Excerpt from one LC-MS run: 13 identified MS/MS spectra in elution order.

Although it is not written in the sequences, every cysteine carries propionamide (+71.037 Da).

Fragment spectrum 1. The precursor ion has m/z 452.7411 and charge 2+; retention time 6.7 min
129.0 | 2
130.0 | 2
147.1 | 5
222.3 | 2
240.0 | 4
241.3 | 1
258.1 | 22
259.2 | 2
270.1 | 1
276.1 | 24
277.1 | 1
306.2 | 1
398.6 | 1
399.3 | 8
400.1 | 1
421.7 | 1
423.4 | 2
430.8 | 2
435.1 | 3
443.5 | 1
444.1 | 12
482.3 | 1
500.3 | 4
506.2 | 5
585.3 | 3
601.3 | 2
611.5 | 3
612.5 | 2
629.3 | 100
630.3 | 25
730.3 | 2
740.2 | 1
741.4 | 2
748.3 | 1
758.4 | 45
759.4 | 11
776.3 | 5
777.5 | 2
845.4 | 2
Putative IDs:
1) RLETEEK (0.99)
Matched intensity: 81%; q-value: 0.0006
Annotation: y1 147.1, y2 276.1, y4 506.2, b3 399.3, b4 500.3, b5 629.3, b6 758.4, y1-NH3 130.0, y2-H2O 258.1, b6-NH3 741.4, a5 601.3, b3 iso1 400.1, b5 iso1 630.3, b6 iso1 759.4

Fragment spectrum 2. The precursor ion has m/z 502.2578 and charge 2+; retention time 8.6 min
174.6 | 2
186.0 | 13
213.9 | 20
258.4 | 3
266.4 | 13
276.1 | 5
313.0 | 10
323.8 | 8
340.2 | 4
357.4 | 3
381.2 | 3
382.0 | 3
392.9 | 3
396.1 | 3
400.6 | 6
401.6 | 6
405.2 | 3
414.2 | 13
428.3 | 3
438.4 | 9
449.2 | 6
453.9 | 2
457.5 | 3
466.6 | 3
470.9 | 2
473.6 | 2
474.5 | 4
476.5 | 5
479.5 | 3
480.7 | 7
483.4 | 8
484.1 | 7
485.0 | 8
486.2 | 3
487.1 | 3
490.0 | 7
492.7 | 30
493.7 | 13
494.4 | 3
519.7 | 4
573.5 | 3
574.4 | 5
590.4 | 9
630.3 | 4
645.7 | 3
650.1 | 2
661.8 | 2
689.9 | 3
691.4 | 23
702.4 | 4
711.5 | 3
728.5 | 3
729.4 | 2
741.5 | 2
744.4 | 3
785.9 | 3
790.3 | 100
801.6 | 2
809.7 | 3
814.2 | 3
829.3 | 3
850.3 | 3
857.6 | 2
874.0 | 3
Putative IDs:
1) NVVTGQEEK (0.99)
Matched intensity: 44%; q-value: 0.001
Annotation: y2 276.1, y3 405.2, y5 590.4, y6 691.4, y7 790.3, b2 213.9, b3 313.0, b4 414.2, b4-H2O 396.1, a2 186.0

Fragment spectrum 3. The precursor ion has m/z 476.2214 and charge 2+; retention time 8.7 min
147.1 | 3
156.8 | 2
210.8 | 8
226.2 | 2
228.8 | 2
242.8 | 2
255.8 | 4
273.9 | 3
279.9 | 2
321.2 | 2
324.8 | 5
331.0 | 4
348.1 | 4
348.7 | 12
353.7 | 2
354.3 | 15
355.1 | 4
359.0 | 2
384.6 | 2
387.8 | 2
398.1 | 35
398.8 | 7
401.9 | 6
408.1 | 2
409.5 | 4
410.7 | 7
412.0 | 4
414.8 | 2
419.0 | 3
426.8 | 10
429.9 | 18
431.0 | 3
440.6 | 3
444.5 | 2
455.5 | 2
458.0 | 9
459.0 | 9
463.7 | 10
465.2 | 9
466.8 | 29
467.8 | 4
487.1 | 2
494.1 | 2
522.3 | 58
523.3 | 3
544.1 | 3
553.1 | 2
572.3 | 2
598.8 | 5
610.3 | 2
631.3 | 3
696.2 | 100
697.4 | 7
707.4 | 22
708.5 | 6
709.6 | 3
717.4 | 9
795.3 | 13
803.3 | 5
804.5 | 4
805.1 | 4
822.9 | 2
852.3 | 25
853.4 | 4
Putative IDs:
1) VGVCGGSCK (0.99)
Matched intensity: 53%; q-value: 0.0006
Annotation: y1 147.1, y3 408.1, y4 465.2, y5 522.3, y6 696.2, y6(2+) 348.7, y7 795.3, y7(2+) 398.1, y8 852.3, y8(2+) 426.8, b6 544.1, b7 631.3, y5 iso1 523.3, y6 iso1 697.4, y8 iso1 853.4

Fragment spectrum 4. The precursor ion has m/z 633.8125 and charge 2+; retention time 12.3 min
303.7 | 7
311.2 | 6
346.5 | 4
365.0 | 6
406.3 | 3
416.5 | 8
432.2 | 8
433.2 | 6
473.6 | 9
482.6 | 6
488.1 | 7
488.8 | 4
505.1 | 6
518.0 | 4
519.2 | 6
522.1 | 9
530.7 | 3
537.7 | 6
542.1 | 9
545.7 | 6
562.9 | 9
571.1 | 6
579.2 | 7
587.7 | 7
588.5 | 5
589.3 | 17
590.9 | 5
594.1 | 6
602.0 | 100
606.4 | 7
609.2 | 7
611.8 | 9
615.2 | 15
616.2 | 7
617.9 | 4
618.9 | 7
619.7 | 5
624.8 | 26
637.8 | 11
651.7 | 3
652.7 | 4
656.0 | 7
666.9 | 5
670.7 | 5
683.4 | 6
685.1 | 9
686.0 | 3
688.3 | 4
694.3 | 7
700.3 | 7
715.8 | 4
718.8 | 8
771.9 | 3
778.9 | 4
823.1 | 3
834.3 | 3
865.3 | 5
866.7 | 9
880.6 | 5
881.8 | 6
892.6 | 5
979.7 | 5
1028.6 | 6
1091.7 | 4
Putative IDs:
1) CEEM[Oxidation]KATVIR (0.95)
Matched intensity: 5%; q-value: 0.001
Annotation: precursor-H2O(2+) 624.8

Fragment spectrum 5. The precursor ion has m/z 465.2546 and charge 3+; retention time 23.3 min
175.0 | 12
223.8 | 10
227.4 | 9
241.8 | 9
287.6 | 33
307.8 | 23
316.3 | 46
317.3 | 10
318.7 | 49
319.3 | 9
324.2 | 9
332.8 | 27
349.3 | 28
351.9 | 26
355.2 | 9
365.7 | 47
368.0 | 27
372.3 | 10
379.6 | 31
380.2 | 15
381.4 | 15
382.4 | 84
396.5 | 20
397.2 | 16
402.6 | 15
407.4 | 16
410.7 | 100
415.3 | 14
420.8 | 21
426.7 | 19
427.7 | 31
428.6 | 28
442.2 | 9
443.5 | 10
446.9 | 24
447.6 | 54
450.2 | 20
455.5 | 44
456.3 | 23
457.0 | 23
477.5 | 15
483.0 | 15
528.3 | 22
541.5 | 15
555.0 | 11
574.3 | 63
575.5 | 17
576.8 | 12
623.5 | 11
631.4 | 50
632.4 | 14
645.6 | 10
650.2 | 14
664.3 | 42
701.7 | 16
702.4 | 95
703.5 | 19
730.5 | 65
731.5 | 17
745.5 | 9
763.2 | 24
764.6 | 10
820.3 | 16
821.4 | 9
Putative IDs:
1) DKVHAIVGPQSSR (0.99)
Matched intensity: 39%; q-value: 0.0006
Annotation: y1 175.0, y3 349.3, y5 574.3, y5(2+) 287.6, y6 631.4, y6(2+) 316.3, y7 730.5, y7(2+) 365.7, b6 664.3, b6(2+) 332.8, b7(2+) 382.4, b8(2+) 410.7, y6 iso1 632.4, y7 iso1 731.5

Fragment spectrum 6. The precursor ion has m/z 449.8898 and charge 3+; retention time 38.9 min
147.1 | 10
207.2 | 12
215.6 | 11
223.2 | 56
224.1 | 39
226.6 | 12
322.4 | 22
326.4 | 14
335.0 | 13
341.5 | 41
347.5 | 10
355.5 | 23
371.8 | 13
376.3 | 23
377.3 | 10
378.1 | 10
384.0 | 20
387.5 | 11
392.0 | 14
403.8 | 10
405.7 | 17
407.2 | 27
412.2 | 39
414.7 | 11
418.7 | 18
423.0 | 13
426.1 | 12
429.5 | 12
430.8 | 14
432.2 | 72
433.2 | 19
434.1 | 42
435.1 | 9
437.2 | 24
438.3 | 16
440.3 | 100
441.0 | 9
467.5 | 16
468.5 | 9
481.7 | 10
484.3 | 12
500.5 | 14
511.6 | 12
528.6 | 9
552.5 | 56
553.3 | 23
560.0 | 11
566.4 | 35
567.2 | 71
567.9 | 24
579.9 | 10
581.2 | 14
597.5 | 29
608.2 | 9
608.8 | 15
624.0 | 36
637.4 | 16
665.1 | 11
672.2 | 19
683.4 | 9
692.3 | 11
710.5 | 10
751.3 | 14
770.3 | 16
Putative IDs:
1) NHADSLIYGTEK (0.98)
Matched intensity: 13%; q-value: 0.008
Annotation: y1 147.1, y4 434.1, y5 597.5, y6 710.5, b7 751.3, b7(2+) 376.3, y7(2+) or y11(3+) 412.2, y4 iso1 435.1

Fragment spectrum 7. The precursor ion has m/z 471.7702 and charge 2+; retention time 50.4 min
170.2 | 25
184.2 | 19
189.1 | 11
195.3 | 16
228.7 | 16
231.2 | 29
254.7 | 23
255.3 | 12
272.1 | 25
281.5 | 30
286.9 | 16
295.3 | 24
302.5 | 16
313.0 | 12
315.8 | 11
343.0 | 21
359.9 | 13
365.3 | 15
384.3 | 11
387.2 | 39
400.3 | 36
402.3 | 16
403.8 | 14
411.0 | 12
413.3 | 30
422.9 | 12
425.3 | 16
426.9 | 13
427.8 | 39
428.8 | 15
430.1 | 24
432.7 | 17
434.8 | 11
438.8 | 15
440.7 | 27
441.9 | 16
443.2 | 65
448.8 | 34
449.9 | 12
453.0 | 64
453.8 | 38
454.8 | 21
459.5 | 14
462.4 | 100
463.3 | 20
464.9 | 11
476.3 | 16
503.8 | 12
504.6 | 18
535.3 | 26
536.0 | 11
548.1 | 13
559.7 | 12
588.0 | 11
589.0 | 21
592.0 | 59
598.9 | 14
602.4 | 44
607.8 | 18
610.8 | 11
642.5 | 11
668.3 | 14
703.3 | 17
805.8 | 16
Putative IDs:
1) LGGLELANR (0.90)
Matched intensity: 15%; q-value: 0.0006
Annotation: y5 602.4, y7(2+) 387.2, y2-NH3 272.1, precursor-H2O(2+) 462.4

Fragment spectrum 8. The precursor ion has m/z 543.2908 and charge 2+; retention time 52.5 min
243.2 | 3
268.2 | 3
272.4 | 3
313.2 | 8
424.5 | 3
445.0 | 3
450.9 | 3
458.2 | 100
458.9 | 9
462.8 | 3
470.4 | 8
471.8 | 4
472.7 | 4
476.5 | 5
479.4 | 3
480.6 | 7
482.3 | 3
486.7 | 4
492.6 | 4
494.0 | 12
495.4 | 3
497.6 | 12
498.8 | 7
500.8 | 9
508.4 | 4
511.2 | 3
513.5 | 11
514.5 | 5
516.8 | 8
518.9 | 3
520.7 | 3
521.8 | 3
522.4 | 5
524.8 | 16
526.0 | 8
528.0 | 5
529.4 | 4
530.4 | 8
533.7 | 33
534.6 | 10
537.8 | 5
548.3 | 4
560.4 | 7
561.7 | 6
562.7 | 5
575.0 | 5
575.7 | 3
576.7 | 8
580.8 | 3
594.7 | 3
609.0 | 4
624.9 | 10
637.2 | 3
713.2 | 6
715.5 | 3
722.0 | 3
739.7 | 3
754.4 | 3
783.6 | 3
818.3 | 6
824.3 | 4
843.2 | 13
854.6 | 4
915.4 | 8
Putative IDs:
1) VAPGDIMVAGR (0.95)
Matched intensity: 27%; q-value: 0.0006
Annotation: y8 818.3, y9 915.4, y9(2+) 458.2, y10(2+) 494.0, b3 268.2

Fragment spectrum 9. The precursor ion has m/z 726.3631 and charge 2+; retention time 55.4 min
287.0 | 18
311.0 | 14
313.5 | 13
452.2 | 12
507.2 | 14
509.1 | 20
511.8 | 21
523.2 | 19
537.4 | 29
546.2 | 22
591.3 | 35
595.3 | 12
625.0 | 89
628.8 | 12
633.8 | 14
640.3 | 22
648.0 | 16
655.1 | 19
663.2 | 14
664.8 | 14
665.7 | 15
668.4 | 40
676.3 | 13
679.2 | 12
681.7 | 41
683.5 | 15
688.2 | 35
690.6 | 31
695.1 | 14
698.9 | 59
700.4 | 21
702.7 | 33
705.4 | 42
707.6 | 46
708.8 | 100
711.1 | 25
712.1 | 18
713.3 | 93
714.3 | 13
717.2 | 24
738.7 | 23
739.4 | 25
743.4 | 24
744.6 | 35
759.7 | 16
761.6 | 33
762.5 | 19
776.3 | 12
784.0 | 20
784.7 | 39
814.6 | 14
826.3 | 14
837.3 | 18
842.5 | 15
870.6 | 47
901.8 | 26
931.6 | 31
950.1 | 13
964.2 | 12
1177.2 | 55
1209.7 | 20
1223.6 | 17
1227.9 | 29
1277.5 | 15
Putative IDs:
1) VEEYFAPQGGVAGK (0.90)
Matched intensity: 17%; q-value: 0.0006
Annotation: y8 713.3, y9 784.7, y10 931.6, y12 1223.6, b5 668.4, b6 739.4, a5 640.3, y8 iso1 714.3

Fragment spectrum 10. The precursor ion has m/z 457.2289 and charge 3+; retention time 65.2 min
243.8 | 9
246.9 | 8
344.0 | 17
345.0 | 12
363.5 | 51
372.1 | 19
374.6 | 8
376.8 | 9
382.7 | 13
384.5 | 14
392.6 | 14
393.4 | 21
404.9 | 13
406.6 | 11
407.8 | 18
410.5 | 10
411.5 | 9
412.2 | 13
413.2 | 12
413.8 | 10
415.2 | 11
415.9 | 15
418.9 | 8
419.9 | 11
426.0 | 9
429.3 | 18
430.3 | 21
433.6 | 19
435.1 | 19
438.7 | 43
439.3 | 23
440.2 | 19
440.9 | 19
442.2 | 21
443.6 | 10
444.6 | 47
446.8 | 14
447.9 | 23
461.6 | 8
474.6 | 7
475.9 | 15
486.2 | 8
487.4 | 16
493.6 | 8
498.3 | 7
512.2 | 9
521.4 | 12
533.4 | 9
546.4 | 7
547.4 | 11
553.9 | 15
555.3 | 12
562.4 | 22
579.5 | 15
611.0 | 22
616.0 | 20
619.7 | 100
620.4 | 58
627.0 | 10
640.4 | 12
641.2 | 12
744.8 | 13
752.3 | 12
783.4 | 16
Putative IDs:
1) MDQHELELLNK (0.99)
Matched intensity: 18%; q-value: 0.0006
Annotation: y4 487.4, y8(2+) 498.3, y9(2+) 562.4, y10(2+) 619.7, b2 246.9, b4 512.2, b7(2+) 442.2, b9(2+) 555.3, b9-H2O(2+) 546.4

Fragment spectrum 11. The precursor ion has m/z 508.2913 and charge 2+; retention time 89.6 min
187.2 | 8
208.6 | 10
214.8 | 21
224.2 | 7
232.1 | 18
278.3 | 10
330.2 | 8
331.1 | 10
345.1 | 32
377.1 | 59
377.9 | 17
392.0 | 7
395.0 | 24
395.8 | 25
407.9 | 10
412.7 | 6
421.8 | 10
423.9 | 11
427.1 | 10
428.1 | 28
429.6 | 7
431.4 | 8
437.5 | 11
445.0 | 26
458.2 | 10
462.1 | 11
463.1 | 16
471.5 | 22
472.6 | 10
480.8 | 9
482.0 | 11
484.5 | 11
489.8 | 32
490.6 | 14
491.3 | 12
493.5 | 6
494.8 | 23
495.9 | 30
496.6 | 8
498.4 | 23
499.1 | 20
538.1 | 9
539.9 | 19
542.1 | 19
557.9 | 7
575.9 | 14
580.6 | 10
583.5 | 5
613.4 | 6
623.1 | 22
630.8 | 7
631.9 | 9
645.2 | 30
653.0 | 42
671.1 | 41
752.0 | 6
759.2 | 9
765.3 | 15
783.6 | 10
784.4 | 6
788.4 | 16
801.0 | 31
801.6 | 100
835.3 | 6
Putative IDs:
1) TLDDLIIGR (0.99)
Matched intensity: 27%; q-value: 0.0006
Annotation: y2 232.1, y3 345.1, y4 458.2, y7 801.6, b3 330.2, b4 445.0, b6 671.1, y7-H2O(2+) 392.0, b4-H2O 427.1, a2 187.2, b2 or y2-NH3 214.8, precursor-H2O(2+) 499.1

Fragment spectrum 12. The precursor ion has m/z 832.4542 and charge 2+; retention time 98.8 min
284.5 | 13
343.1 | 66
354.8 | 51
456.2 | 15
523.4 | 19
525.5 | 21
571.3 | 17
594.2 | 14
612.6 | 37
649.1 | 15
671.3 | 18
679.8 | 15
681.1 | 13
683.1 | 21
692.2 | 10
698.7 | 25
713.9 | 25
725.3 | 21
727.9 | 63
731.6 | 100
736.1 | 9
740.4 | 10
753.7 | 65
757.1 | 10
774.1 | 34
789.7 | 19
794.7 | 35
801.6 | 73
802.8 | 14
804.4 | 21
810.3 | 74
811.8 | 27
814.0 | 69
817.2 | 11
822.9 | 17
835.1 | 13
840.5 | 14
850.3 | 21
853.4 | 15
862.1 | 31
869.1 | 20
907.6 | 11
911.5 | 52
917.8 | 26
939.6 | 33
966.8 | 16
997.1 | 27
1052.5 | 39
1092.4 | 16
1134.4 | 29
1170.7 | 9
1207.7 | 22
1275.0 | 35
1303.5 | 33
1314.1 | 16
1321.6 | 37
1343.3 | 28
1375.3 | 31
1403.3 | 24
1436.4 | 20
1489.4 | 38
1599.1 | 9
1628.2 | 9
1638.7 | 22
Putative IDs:
1) SDPQALLDAPVTLPAR (0.99)
Matched intensity: 27%; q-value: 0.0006
Annotation: y3 343.1, y4 456.2, y7 753.7, y9 939.6, y10 1052.5, y13(2+) 683.1, y14(2+) 731.6, b7 725.3, b8 840.5, b9 911.5, b13 1321.6, b6-H2O 594.2

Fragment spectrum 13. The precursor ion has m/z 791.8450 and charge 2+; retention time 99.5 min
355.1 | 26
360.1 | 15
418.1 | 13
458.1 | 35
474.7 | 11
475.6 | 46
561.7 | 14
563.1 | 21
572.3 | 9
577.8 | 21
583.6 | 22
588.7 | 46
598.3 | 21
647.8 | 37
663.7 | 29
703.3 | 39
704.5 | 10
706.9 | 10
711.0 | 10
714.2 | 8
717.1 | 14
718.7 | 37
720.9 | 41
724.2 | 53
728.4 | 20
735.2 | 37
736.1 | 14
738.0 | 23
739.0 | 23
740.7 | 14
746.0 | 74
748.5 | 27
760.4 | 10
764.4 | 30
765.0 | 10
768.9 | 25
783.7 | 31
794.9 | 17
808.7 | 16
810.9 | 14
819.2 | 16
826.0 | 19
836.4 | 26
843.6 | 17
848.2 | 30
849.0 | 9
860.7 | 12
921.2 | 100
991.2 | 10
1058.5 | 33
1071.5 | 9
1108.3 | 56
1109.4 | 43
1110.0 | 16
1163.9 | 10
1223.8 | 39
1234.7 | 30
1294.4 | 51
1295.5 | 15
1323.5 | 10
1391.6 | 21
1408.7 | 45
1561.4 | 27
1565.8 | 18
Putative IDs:
1) CNADPYGEGWLMR (0.99)
Matched intensity: 37%; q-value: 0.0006
Annotation: y7 848.2, y9 1108.3, y10 1223.8, y11 1294.4, y11(2+) 647.8, y12 1408.7, b3 360.1, b5 572.3, b6 735.2, b8 921.2, b4-NH3 458.1, b6-H2O 717.1, y12-NH3 or b12-NH3 1391.6, precursor-NH3(2+) 783.7, b6 iso1 736.1, y7 iso1 849.0, y9 iso1 1109.4, y11 iso1 1295.5

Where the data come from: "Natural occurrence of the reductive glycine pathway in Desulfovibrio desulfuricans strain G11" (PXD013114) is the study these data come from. Source species: Desulfovibrio falkowii. The sample: strain: G11 (DSM 7057); material: cells; medium: heterotrophic (acetate/H2/CO2/sulphate); time: late exponential phase. The protein sample was treated with trypsin for digestion. Precursors were fragmented using CID; instrument: LTQ Orbitrap. Fragment masses are of low resolution, good to about 0.5 m/z.